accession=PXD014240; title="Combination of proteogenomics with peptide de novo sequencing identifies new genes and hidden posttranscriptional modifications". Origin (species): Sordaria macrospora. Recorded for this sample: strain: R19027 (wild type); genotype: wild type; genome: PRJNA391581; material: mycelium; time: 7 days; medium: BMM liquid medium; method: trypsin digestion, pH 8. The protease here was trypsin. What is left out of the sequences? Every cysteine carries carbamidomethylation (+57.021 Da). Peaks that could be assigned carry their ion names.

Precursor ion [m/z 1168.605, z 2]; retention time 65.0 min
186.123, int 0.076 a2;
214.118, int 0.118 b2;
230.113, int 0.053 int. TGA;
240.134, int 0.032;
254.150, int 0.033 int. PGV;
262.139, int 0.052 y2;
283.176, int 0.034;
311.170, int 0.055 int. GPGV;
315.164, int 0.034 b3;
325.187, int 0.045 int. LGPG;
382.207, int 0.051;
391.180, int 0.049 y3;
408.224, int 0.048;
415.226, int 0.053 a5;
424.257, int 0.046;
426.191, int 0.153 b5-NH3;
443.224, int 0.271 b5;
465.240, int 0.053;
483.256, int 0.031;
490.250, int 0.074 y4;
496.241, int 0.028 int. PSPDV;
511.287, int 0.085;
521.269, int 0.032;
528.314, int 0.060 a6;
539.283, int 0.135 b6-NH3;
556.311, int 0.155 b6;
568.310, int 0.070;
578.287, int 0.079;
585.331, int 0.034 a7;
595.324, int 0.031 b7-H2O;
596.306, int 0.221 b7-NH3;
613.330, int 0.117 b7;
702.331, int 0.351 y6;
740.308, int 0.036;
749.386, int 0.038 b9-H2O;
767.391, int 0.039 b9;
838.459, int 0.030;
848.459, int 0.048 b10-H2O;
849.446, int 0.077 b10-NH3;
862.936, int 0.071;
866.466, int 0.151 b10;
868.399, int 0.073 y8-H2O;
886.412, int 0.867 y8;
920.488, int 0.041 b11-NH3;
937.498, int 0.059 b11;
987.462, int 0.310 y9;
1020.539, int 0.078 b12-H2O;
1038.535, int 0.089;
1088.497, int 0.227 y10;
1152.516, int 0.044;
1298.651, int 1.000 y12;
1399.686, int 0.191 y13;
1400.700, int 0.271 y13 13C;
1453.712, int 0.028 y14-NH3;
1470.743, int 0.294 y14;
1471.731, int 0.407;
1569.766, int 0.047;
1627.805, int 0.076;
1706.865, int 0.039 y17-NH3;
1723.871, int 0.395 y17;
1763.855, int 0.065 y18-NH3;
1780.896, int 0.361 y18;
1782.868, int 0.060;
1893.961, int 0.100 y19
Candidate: NVTGALGPGVATPLTTPSPDVEDK [0.99]
Mods: none
Formula: C101H166N26O37
Theoretical neutral mass: 2335.1907 Da
Source protein: PH domain-containing protein (SMACR_06313, A0A8S9A2Y7)
Position in protein: 412-435
Precursor neutral mass: 2335.195 Da